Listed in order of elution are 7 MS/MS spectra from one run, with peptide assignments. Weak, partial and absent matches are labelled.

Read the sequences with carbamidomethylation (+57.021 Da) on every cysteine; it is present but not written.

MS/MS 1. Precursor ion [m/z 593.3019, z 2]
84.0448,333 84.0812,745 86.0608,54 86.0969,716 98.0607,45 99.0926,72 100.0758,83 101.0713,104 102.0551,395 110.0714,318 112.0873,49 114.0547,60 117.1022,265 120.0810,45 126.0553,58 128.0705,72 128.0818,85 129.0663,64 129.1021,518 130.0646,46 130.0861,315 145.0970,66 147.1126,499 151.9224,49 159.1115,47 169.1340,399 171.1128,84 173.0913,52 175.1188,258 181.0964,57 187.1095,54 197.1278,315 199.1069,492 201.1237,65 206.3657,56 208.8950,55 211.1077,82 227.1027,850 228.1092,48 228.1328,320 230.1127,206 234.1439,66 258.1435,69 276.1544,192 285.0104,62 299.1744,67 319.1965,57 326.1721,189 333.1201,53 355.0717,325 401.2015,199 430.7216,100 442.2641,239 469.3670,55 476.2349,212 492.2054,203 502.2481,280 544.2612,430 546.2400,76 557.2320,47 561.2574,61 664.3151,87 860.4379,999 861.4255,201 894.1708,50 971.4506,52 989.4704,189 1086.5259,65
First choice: VPEPVDTQ(+0.98)TAK - highly likely, 95%
Identified fragments: [(84.0448, "imm. E-18"), (84.0812, "imm. K-17"), (102.0551, "imm. E"), (129.1021, "y(1)-18"), (130.0861, "y(1)-17"), (147.1126, "y(1)"), (169.1340, "a(2)"), (197.1278, "b(2)"), (201.1237, "y(2)-17"), (319.1965, "y(3)"), (326.1721, "b(3)"), (430.7216, "y(8)^2"), (664.3151, "y(6)"), (860.4379, "y(8)"), (989.4704, "y(9)"), (1086.5259, "y(10)")]

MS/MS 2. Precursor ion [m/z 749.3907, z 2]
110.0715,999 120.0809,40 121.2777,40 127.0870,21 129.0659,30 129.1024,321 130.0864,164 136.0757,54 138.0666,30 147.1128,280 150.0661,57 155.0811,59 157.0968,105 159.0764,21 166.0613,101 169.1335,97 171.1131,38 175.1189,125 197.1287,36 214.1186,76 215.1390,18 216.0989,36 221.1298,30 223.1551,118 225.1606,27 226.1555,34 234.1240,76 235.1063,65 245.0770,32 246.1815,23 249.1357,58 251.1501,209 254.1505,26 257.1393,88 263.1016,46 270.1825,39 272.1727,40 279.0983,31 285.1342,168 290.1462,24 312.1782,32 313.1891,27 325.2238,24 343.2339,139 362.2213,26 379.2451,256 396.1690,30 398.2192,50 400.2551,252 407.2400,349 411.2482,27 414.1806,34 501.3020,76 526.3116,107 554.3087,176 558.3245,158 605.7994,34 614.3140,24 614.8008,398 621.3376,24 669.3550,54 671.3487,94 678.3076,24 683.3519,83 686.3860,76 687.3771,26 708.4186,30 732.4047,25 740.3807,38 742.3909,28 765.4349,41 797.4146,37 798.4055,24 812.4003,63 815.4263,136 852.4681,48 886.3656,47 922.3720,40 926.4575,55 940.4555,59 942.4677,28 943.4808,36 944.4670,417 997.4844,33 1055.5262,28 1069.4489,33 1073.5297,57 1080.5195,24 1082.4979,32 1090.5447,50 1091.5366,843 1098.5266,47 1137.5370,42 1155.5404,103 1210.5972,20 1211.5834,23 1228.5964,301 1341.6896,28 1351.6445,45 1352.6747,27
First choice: GVIHFEQ(+0.98)QGTGPVK - almost certain, 98%
Identified fragments: [(110.0715, "imm. H"), (120.0809, "imm. F"), (127.0870, "int(GP-28)"), (129.1024, "a(2)"), (130.0864, "y(1)-17"), (147.1128, "y(1)"), (155.0811, "int(GP)"), (157.0968, "b(2)"), (159.0764, "int(GT)"), (169.1335, "int(PV-28)"), (197.1287, "int(PV)"), (216.0989, "int(GTG)"), (223.1551, "int(IH-28)"), (246.1815, "y(2)"), (251.1501, "int(IH)"), (254.1505, "int(GPV)"), (257.1393, "int(HF-28)"), (270.1825, "b(3)"), (285.1342, "int(HF)"), (325.2238, "y(3)-18"), (343.2339, "y(3)"), (379.2451, "a(4)"), (396.1690, "int(HFE-18)"), (398.2192, "int(IHF)"), (400.2551, "y(4)"), (407.2400, "b(4)"), (414.1806, "int(HFE)"), (501.3020, "y(5)"), (526.3116, "a(5)"), (554.3087, "b(5)"), (558.3245, "y(6)"), (605.7994, "y(11)-18^2"), (614.8008, "y(11)^2"), (669.3550, "y(7)-17"), (671.3487, "y(12)^2"), (683.3519, "b(6)"), (686.3860, "y(7)"), (740.3807, "precursor-18^2"), (797.4146, "y(8)-18"), (798.4055, "y(8)-17"), (812.4003, "b(7)"), (815.4263, "y(8)"), (926.4575, "y(9)-18"), (940.4555, "b(8)"), (944.4670, "y(9)"), (997.4844, "b(9)"), (1073.5297, "y(10)-18"), (1080.5195, "b(10)-18"), (1091.5366, "y(10)"), (1098.5266, "b(10)"), (1137.5370, "b(11)-18"), (1155.5404, "b(11)"), (1210.5972, "y(11)-18"), (1228.5964, "y(11)"), (1341.6896, "y(12)")]

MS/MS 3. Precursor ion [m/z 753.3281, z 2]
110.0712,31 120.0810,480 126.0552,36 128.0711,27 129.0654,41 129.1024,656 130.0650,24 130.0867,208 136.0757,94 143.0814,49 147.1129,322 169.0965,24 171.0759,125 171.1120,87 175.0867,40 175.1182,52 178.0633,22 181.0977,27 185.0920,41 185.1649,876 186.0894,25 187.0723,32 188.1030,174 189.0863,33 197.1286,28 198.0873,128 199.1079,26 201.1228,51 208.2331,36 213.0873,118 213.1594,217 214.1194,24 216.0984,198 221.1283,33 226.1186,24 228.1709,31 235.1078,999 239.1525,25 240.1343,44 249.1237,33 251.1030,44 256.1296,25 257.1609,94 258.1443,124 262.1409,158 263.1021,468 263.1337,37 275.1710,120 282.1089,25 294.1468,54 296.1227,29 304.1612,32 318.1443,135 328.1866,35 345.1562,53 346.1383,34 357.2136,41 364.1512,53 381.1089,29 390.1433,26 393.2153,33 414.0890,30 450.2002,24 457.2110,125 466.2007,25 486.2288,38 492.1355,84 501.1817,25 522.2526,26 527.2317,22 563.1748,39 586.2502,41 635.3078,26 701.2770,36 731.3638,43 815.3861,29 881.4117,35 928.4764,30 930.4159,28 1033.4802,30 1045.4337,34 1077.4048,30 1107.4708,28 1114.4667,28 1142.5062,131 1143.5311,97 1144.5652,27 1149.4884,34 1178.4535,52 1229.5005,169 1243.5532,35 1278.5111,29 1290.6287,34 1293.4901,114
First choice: LVDTN(+0.98)NFDEYM(+15.99)K - more likely than not, 70%; else LVDTNN(+0.98)FDEYM(+15.99)K - less likely, 30%
The peaks do not settle the modification site.
Identified fragments (first sequence): [(120.0810, "imm. F"), (129.1024, "y(1)-18"), (130.0867, "y(1)-17"), (136.0757, "imm. Y"), (147.1129, "y(1)"), (185.1649, "a(2)"), (213.1594, "b(2)"), (294.1468, "y(2)"), (328.1866, "b(3)"), (457.2110, "y(3)"), (522.2526, "y(4)-64"), (527.2317, "b(5)-17"), (586.2502, "y(4)"), (701.2770, "y(5)"), (1077.4048, "y(8)"), (1114.4667, "y(9)-64"), (1178.4535, "y(9)"), (1293.4901, "y(10)")]

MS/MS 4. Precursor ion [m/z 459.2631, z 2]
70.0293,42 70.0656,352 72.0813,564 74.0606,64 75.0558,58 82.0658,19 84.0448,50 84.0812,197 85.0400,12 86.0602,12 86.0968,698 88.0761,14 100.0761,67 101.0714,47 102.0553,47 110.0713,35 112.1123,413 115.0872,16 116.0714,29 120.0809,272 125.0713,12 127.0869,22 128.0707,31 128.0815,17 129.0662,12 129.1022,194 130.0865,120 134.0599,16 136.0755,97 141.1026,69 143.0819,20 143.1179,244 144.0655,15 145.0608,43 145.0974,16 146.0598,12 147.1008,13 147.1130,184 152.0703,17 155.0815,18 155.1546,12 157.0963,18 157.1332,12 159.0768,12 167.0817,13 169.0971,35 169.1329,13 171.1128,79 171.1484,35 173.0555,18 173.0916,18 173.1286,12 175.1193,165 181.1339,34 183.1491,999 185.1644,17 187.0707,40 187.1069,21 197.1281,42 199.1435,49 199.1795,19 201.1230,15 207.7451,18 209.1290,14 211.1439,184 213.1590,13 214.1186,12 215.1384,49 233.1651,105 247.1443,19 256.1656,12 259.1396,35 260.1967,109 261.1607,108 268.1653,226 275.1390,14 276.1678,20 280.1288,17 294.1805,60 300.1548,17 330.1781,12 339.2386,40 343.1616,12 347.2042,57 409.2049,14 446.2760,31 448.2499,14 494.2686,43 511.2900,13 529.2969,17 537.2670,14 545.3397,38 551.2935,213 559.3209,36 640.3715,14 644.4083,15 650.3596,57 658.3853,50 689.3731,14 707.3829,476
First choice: (+26.02)-ALGVGFATR - more likely than not, 80%; else something unlisted - less likely, 20%
Identified fragments: [(70.0656, "a(1)"), (72.0813, "imm. V"), (74.0606, "imm. T"), (86.0968, "imm. L/I"), (120.0809, "imm. F"), (129.1022, "int(GV-28)"), (143.1179, "int(LG-28)"), (145.0974, "int(AT-28)"), (155.0815, "int(AT-18)"), (157.0963, "int(GV)"), (171.1128, "int(LG)"), (173.0916, "int(AT)"), (175.1193, "y(1)"), (183.1491, "a(2)"), (211.1439, "b(2)"), (214.1186, "int(GVG)"), (259.1396, "y(2)-17"), (268.1653, "b(3)"), (276.1678, "y(2)"), (330.1781, "y(3)-17"), (347.2042, "y(3)"), (494.2686, "y(4)"), (551.2935, "y(5)"), (650.3596, "y(6)"), (689.3731, "y(7)-18"), (707.3829, "y(7)")]

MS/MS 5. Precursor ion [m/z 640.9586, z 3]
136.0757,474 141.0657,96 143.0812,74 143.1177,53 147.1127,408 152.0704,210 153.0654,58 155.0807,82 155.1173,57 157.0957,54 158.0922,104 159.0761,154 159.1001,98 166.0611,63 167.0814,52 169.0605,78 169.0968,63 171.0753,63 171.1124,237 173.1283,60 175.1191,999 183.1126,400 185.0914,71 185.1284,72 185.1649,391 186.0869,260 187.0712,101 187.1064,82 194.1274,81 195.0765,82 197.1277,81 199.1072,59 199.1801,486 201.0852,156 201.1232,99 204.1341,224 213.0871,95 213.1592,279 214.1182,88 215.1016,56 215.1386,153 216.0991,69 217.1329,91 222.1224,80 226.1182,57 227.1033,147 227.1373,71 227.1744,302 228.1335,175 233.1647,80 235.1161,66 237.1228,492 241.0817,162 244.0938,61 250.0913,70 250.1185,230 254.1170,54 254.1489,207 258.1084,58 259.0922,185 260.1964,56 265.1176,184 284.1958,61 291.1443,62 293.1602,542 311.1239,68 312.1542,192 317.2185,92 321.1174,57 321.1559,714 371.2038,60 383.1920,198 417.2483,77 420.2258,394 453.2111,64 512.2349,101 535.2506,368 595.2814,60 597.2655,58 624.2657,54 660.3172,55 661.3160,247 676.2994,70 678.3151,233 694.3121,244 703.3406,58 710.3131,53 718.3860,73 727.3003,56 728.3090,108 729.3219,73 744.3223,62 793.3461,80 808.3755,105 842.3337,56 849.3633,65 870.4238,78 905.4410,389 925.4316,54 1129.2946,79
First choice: LQHDM(+15.99)SWTPFEDIER via the M+1 peak - more likely than not, 65%; else LQHDMSW(+15.99)TPFEDIER via the M+1 peak - less likely, 5%; else something unlisted - less likely, 30%
The peaks do not settle the modification site.
Identified fragments (first sequence): [(158.0922, "y(1)-17"), (175.1191, "y(1)"), (417.2483, "y(3)"), (661.3160, "y(5)"), (728.3090, "b(6)"), (808.3755, "y(6)"), (905.4410, "y(7)")]

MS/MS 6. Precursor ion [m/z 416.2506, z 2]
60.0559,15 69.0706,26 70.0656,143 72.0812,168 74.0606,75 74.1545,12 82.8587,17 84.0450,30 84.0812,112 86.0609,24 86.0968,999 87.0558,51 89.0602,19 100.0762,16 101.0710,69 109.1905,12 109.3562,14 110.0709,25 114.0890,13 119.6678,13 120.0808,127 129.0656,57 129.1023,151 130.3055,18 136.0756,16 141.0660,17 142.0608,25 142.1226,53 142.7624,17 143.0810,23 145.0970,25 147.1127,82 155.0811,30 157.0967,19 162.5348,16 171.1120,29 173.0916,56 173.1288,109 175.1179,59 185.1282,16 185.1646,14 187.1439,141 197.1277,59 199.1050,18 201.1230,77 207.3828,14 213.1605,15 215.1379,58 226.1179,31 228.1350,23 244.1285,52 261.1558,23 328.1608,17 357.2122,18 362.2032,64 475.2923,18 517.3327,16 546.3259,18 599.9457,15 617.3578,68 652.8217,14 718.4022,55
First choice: ITAAITNK - almost certain, 99%
Identified fragments: [(74.0606, "imm. T"), (84.0812, "imm. K-17"), (86.0968, "imm. L/I"), (87.0558, "imm. N"), (129.1023, "y(1)-18"), (143.0810, "int(AA)"), (145.0970, "int(TA-28)"), (147.1127, "y(1)"), (155.0811, "int(TA-18)"), (173.0916, "int(TA)"), (185.1282, "int(AI)"), (187.1439, "a(2)"), (197.1277, "b(2)-18"), (215.1379, "b(2)"), (244.1285, "y(2)-17"), (261.1558, "y(2)"), (357.2122, "b(4)"), (362.2032, "y(3)"), (475.2923, "y(4)"), (546.3259, "y(5)"), (617.3578, "y(6)"), (718.4022, "y(7)")]

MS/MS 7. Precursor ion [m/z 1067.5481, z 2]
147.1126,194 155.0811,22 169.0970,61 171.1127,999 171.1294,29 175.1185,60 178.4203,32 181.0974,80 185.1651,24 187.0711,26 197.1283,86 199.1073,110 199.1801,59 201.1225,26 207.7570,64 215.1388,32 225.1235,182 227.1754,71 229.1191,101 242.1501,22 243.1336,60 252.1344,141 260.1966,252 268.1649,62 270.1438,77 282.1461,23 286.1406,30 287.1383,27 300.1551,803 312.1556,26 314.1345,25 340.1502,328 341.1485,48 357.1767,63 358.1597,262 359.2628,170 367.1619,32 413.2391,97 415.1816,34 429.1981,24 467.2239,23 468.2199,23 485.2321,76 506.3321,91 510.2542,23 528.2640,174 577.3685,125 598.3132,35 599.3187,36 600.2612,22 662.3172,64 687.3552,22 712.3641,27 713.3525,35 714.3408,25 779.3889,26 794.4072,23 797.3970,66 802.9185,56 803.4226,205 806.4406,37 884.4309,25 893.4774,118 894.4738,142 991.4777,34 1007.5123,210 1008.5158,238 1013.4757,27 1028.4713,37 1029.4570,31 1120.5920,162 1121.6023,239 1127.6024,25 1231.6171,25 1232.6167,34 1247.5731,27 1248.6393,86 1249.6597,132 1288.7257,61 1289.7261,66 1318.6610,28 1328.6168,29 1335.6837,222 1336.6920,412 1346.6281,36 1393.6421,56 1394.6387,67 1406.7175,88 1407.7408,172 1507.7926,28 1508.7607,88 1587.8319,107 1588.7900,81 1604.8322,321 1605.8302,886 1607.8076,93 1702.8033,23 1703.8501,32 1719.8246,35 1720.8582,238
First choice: AVELDPTASQLNSNDAFVLK via the M+2 peak - almost certain, 99%
Identified fragments: [(147.1126, "y(1)"), (171.1127, "b(2)"), (181.0974, "int(PT-18)"), (187.0711, "int(DA)"), (199.1073, "int(PT)"), (201.1225, "int(VE-28)"), (215.1388, "int(EL-28)"), (225.1235, "int(EL-18)"), (229.1191, "int(VE)"), (242.1501, "int(QL)"), (243.1336, "int(EL)"), (252.1344, "int(PTA-18)"), (260.1966, "y(2)"), (270.1438, "int(PTA)"), (282.1461, "b(3)-18"), (300.1551, "b(3)"), (314.1345, "int(DPT)"), (340.1502, "int(ELD-18)"), (357.1767, "int(PTAS)"), (358.1597, "int(ELD)"), (359.2628, "y(3)"), (413.2391, "b(4)"), (485.2321, "int(PTASQ)"), (506.3321, "y(4)"), (510.2542, "b(5)-18"), (528.2640, "b(5)"), (577.3685, "y(5)"), (598.3132, "int(PTASQL)"), (599.3187, "int(PTASQL) 13C"), (779.3889, "b(8)-18"), (794.4072, "y(15)-17^2"), (797.3970, "b(8)"), (802.9185, "y(15)^2"), (803.4226, "y(15)^2 13C"), (806.4406, "y(7)"), (884.4309, "b(9)"), (893.4774, "y(8)"), (894.4738, "y(8) 13C"), (1007.5123, "y(9)"), (1008.5158, "y(9) 13C"), (1120.5920, "y(10)"), (1121.6023, "y(10) 13C"), (1231.6171, "y(11)-17"), (1232.6167, "y(11)-17 13C"), (1248.6393, "y(11)"), (1318.6610, "y(12)-17"), (1335.6837, "y(12)"), (1336.6920, "y(12) 13C"), (1406.7175, "y(13)"), (1507.7926, "y(14)"), (1604.8322, "y(15)"), (1605.8302, "y(15) 13C"), (1702.8033, "y(16)-17"), (1719.8246, "y(16)")]

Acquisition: Source species: Taeniopygia guttata. The study characterises the germline-restricted chromosome (GRC) of the zebra finch and tests whether GRC-linked gene paralogs are translated. Testes from seven males and ovaries from two females were analysed by gel-fractionated shotgun proteomics, searching for peptides specific to GRC-linked versus autosomal paralogs. Experimental condition: run type: fraction series; extract: RIPA buffer protein extract, SDS-PAGE in-gel tryptic digest. Peptides were produced with trypsin as the protease. Setup: Q Exactive, HCD.